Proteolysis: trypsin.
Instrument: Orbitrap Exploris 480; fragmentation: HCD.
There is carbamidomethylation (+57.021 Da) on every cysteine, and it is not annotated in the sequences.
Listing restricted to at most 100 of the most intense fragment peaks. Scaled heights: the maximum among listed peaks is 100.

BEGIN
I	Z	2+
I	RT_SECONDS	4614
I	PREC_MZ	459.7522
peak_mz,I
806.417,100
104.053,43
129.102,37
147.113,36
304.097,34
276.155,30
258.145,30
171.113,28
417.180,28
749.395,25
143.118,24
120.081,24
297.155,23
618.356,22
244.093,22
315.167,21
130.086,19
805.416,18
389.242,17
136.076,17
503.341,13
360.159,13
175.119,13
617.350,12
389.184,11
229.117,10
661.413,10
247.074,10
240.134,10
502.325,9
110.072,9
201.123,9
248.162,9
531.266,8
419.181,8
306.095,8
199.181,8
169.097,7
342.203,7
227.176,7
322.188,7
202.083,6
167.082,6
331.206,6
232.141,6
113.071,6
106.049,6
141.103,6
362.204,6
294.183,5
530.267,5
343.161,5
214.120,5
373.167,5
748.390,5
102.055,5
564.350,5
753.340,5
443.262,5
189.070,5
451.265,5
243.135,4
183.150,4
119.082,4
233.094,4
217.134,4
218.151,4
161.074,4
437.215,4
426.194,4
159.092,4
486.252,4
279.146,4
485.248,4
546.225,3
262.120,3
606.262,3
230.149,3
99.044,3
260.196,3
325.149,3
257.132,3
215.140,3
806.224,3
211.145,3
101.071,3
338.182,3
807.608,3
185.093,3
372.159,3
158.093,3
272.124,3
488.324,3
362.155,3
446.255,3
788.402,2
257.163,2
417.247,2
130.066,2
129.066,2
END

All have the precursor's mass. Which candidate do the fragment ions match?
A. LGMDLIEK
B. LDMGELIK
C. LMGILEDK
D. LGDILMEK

LGMDLIEK, option A.

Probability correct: 0.99
Labelled peaks:
102.055: immonium E
104.053: immonium M
129.102: y1-H2O
130.086: y1-NH3
143.118: a2
147.113: y1
171.113: b2
258.145: y2-H2O
276.155: y2
304.097: internal GMD
342.203: internal DLI
360.159: internal MDL
389.184: a4
389.242: y3
417.180: b4
502.325: y4
530.267: b5
617.350: y5
748.390: y6
805.416: y7